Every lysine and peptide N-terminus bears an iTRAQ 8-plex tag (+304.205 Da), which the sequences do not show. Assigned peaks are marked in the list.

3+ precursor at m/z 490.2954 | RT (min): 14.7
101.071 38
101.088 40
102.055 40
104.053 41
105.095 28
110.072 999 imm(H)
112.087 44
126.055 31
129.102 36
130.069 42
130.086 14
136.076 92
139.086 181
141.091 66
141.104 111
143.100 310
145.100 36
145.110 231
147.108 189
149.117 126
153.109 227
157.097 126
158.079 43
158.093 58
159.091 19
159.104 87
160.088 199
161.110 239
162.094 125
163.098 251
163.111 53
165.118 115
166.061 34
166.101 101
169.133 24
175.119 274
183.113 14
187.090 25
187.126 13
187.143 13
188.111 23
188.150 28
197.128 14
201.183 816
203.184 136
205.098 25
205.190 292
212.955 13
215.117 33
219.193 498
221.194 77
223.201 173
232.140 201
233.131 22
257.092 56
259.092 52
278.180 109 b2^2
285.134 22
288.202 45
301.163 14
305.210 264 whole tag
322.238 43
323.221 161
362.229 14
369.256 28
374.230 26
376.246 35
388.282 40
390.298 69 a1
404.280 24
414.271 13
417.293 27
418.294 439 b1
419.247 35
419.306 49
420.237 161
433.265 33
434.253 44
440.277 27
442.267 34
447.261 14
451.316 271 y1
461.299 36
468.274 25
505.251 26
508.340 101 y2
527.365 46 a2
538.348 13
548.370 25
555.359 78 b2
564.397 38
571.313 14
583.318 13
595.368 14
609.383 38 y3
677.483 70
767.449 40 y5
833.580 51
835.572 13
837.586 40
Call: IHFGTTGK (confidence 99%)
Mods: only the fixed ones
Molecular formula: C53[13C]14H109N17[15N]2O17
Backbone bonds with an ion: 6 of 7
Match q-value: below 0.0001

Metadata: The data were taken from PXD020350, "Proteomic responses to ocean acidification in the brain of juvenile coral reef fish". Sample: Acanthochromis polyacanthus. Whole brain proteins from AllPrep flow-through, acetone precipitated, urea lysis, trypsin digestion, Sep-Pak desalting, iTRAQ 8-plex labelling of pooled samples, SCX fractionation into 15 fractions, nanoLC-MS/MS on Q Exactive HF, positive mode, top-10 HCD, three technical replicates. Sample conditions: material: whole brain; time: juvenile, 5 weeks old; extract: protein, tryptic peptides, SCX fractionated; mixed channels: control and elevated CO2 (short-term, long-term, inter-generational) for sensitive and tolerant parental phenotypes. Enzyme: trypsin. The measurements were made on Q Exactive HF.